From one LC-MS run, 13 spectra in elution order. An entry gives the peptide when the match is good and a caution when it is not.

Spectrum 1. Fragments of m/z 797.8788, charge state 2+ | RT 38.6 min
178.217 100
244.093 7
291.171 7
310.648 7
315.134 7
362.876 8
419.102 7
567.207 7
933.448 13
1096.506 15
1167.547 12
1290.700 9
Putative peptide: AINEAYK(gg)EDYHK
Confidence in the match: strong
Chemical formula: C70H103N19O24 | Explained intensity: 20% | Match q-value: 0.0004 | Order not fixed by the main ion series: A1-E4, K7-K12
Identified fragments:
1096.506	y7
933.448	y6
1167.547	y8

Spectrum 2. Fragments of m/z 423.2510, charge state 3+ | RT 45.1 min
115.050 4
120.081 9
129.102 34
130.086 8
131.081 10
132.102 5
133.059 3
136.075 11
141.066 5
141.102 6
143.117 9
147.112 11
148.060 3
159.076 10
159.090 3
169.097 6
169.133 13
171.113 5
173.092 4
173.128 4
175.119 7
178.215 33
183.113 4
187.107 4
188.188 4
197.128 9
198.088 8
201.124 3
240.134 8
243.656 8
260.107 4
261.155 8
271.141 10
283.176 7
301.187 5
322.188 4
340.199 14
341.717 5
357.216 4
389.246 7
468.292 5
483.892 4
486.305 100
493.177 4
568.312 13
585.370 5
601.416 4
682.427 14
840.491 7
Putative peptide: GTGIVSAPVPK(gg)K
Confidence in the match: very strong
Chemical formula: C56H98N16O17 | Explained intensity: 66% | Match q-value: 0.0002 | Order not fixed by the main ion series: G1-T2, G3-V5, S6-A7
Identified fragments:
486.305	y3
129.102	y1-H2O
340.199	int(PK(gg))
682.427	y5
568.312	b7-H2O
169.133	int(PV-CO)
147.112	y1
131.081	a2
159.076	b2
143.117	int(GI-CO)
197.128	int(PV)
130.086	y1-NH3
198.088	b3-H2O
243.656	y3++
389.246	y2
840.491	y7
141.102	int(AP-CO)
169.097	int(AP)
585.370	y4
141.066	b2-H2O
341.717	y5++
468.292	y3-H2O
171.113	int(GI)
187.107	int(VS)

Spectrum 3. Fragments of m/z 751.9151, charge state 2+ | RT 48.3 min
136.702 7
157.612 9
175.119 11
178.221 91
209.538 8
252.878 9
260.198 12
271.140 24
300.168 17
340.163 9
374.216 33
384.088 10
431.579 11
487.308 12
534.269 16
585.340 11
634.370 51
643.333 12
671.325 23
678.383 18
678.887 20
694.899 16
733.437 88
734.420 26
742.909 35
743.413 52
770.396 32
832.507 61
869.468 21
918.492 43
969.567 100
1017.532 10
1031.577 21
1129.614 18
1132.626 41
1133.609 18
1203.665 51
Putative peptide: FSGK(gg)HVVFIAQR
Confidence in the match: very strong
Chemical formula: C69H107N21O17 | Explained intensity: 58% | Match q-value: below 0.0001 | Order not fixed by the main ion series: S2-K4, F8-I9, A10-Q11
Identified fragments:
969.567	y8
733.437	y6
832.507	y7
743.413	precursor-H2O++ isotope
634.370	y5
742.909	precursor-H2O++
374.216	y3
770.396	b6
671.325	b5
869.468	b7
678.887	y11++ isotope
1129.614	b9
678.383	y11++
300.168	int(GK(gg))
534.269	b4
643.333	a5
175.119	y1

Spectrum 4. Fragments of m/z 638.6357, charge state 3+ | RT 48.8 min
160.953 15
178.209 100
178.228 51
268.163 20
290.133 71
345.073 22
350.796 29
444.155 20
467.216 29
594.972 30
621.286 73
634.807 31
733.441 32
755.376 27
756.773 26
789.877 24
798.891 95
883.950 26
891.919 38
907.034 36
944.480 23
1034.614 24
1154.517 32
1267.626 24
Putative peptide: MWSK(gg)LNNEEHNELR
Confidence in the match: strong
Chemical formula: C80H124N26O27S | Explained intensity: 32% | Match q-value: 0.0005 | Order not fixed by the main ion series: K4-L5, N6-R14
Identified fragments:
798.891	y12++
290.133	a2
891.919	y13++
1154.517	y9
755.376	y11++
789.877	y12-H2O++

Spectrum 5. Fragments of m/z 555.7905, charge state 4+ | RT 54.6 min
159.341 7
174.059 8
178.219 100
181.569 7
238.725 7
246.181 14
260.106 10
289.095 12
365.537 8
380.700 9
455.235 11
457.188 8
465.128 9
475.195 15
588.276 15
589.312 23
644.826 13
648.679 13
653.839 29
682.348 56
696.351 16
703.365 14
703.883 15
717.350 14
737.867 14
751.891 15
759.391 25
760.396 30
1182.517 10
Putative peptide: VC(cam)QSLINVEGK(gg)MHQHVVK
Confidence in the match: strong
Chemical formula: C94H158N30O28S2 | Explained intensity: 35% | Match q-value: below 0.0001 | Order not fixed by the main ion series: V1-C2, Q3-S4, G10-V16, V17-K18
Identified fragments:
760.396	y12++
653.839	y10++
589.312	y9++
751.891	y12-NH3++
588.276	b5
475.195	b4
246.181	y2
703.365	y11++
644.826	y10-H2O++
260.106	b2
457.188	b4-H2O

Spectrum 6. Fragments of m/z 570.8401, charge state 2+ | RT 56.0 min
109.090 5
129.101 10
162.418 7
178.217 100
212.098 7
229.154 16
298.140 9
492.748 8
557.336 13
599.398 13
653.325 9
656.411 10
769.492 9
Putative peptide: KENIVK(gg)PAK
Confidence in the match: moderate
Lower-ranked matches: KENIVKPAK(gg), very weak
Identified fragments for the first candidate:
557.336	y4
656.411	y5
129.101	y1-H2O
769.492	y6

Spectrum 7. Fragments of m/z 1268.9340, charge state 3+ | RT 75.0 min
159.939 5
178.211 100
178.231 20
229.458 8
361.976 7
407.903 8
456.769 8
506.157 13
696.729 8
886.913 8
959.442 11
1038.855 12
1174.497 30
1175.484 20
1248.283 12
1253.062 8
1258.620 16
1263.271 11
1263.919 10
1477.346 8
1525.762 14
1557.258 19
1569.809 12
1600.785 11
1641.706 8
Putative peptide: C(cam)SEEVSPM(ox)QLIK(gg)QNIFGPSQKVPGGEQEDAESR
Confidence in the match: weak
Lower-ranked matches: C(cam)SEEVSPM(ox)QLIKQNIFGPSQK(gg)VPGGEQEDAESR, very weak
Identified fragments for the first candidate:
1174.497	y11
1557.258	y27++
506.157	b4
1600.785	y28++
1263.271	precursor-NH3+++
959.442	y18++

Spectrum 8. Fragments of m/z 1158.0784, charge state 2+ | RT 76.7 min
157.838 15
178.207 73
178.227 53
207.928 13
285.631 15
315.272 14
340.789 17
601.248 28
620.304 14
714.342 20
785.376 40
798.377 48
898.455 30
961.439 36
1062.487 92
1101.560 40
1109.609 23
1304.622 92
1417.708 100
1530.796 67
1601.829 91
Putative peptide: ALDEGDIALLK(gg)TYGQSTYSR
Confidence in the match: strong
Chemical formula: C100H159N27O36 | Explained intensity: 68% | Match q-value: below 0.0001 | Order not fixed by the main ion series: A1-D6, G14-R20
Identified fragments:
1417.708	y11
1062.487	y9
1304.622	y10
1601.829	y13
1530.796	y12
798.377	y7
785.376	b8
961.439	y8
898.455	b9
601.248	b6

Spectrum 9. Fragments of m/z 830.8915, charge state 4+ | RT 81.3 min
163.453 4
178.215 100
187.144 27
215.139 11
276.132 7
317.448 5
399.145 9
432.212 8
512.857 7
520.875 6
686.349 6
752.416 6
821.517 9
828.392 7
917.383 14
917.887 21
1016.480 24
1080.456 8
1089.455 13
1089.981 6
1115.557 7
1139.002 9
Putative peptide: TIFQGIAAK(gg)VGTGEPC(cam)C(cam)DWVGDEGAGHFVK
Confidence in the match: weak
Identified fragments:
187.144	a2
1016.480	y10
917.887	y16++ isotope
917.383	y16++
1089.455	y20++
215.139	b2
1139.002	y21++
1080.456	y20-H2O++
1115.557	y11

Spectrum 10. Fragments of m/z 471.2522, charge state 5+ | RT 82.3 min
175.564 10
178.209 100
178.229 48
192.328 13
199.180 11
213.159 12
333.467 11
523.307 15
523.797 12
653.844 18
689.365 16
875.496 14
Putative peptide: LVEEFMLLANM(ox)AVAHK(gg)IHR
Confidence in the match: strong
Chemical formula: C104H170N30O28S2 | Explained intensity: 27% | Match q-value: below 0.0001 | Order not fixed by the main ion series: L1-V2, E3-L8, N10-M11, A12-V13, A14-R19
Identified fragments:
653.844	y10++
689.365	y11++
523.307	y8++
875.496	y6
213.159	b2

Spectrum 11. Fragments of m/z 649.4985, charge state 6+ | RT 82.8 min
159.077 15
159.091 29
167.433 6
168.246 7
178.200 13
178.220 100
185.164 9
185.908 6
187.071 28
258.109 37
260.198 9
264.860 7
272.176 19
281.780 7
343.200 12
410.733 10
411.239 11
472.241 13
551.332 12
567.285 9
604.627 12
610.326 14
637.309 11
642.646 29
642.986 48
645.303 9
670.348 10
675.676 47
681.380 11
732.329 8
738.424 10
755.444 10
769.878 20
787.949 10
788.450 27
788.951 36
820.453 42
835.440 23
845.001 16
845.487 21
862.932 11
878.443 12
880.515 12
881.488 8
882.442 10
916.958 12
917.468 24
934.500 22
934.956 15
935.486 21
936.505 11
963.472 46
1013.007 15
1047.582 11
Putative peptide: LTEQPELANKVDMVWIVGGSSVYK(gg)EAMNHPGHLK
Confidence in the match: strong
Chemical formula: C172H271N47O52S2 | Explained intensity: 36% | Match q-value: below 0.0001 | Order not fixed by the main ion series: L1-Q4, P5-A8, N9-I16, S21-V22, Y23-K24, E25-H29, P30-H32, L33-K34
Identified fragments:
642.986	y17+++ isotope
675.676	y18+++
963.472	y17++
642.646	y17+++
159.091	imm W
934.500	b16++
769.878	y12++
934.956	y16++
1013.007	y18++
472.241	b4
551.332	y5
604.627	y15+++
343.200	int(KVD)
862.932	y14++
882.442	b8
567.285	y10++
260.198	y2

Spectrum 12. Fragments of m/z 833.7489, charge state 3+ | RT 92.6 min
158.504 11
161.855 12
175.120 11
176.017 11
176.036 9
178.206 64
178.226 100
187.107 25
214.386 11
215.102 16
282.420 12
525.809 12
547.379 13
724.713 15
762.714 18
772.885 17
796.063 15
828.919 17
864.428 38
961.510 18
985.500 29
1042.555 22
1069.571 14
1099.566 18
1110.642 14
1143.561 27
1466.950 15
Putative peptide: DVSDLK(gg)ALANMHESLEWLASR
Confidence in the match: strong
Chemical formula: C107H171N31O36S | Explained intensity: 29% | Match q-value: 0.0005 | Order not fixed by the main ion series: D1-V2, D4-L5, L8-E13, S14-S20
Identified fragments:
864.428	y15++
985.500	y16++
187.107	a2
961.510	y8
1099.566	y18++
828.919	y14++
215.102	b2
175.120	y1

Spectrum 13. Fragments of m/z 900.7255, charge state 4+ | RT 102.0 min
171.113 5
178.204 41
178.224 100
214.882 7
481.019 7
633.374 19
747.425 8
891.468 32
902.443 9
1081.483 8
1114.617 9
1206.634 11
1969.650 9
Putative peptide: AVLSDSPQLSEGKEIK(gg)LEELIDSLGSNPFLTR
Confidence in the match: very weak
Lower-ranked matches: AVLSDSPQLSEGK(gg)EIKLEELIDSLGSNPFLTR, very weak
Identified fragments for the first candidate:
891.468	y8
633.374	y5
1206.634	y11
747.425	y6
171.113	b2

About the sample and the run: This one is from Homo sapiens. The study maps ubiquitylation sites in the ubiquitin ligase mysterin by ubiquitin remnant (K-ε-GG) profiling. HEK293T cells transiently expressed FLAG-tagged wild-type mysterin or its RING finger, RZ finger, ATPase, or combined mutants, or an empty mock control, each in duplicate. Sample conditions: strain: HEK293T; material: cells; genotype: mysterin wild type overexpression; extract: K-ε-GG ubiquitin remnant peptide enrichment. The digestion used trypsin. Data were collected with HCD fragmentation on Orbitrap Fusion Lumos.